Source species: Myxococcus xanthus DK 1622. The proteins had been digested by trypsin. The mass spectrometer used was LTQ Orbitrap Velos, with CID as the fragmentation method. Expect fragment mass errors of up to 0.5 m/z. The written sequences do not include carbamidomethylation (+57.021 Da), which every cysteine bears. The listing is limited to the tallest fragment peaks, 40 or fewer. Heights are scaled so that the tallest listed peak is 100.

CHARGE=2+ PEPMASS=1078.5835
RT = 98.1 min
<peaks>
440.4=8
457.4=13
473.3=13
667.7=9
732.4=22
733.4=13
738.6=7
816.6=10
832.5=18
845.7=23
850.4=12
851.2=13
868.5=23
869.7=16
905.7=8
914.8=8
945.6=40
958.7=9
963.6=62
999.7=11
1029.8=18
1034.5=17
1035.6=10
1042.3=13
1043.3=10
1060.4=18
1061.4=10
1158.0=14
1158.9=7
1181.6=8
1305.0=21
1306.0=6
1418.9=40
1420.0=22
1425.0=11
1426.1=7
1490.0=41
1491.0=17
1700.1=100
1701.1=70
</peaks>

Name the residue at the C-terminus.
Lysine, written K.

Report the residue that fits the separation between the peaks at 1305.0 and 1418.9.
The gap comes to 113.9. The residue that fits is asparagine (N), residue mass 114.0.

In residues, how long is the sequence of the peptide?
20 residues long.

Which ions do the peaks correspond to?
732.4 [y6+], 845.7 [y7+ +I], 958.7 [y8+ +L], 1029.8 [y9+ +A], 1158.0 [y10+ +Q], 1305.0 [y11+ +F], 1418.9 [y12+ +N], 1490.0 [y13+ +A], 1700.1 [y15+ +PI], 914.8 [y16++ +Q], 457.4 [b5+], 667.7 [b7+ +PI], 738.6 [b8+ +A], 999.7 [b10+ +NF], 1425.0 [b14+], 905.7 [y16-H2O++], 440.4 [b5-NH3+], 733.4 [y6+ 13C], 1158.9 [y10+ 13C], 1306.0 [y11+ 13C], 1420.0 [y12+ 13C], 1426.1 [b14+ 13C], 1491.0 [y13+ 13C], 1701.1 [y15+ 13C]

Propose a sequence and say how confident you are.
LSGAQPIANFQALIDEELVK
Posterior probability: 99%
Alternative assignments: -